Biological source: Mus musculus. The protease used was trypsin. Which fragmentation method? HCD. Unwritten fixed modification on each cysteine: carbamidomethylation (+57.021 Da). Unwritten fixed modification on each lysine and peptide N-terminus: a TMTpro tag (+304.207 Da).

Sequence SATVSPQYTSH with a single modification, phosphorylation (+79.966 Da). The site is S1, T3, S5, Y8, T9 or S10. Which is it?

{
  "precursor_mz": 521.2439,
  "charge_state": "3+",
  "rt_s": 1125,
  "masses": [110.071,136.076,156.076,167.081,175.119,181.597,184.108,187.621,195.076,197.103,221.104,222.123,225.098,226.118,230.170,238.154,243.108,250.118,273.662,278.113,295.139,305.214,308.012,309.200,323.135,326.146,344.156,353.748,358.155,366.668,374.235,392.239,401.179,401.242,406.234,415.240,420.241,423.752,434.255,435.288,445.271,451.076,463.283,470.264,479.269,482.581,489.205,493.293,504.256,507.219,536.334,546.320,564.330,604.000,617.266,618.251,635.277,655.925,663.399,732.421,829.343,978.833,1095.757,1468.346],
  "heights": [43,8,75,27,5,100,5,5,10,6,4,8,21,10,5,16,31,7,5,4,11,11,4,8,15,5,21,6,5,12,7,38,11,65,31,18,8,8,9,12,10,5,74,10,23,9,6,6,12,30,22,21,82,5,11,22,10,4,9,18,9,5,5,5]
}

S5 accounts for b3 at 564.330 and b4 at 663.399, which T3 cannot do. Looking at y6(2+) at 366.668, y4 at 507.219 and y5 at 635.277, the match is with S5, not with Y8. The assignment to S5 agrees with b2 at 463.283, b3 at 564.330 and b4 at 663.399, while the assignment to S1 does not. Answer: S5 (SATVS[Phospho]PQYTSH).

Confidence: 0.99
Explained peaks: 156.076 y1; 243.108 y2; 344.156 y3; 507.219 y4; 635.277 y5; 366.668 y6(2+); 463.283 b2; 564.330 b3; 663.399 b4; 225.098 y2-H2O; 326.146 y3-H2O; 489.205 y4-H2O; 617.266 y5-H2O; 618.251 y5-NH3; 358.155 y6-NH3(2+); 401.179 y7-H3PO4(2+); 445.271 b2-H2O; 546.320 b3-H2O; 732.421 b5-H3PO4; 435.288 a2; 536.334 a3; 226.118 int(PQ); 110.071 Imm-H; 136.076 Imm-Y; 305.214 intact tag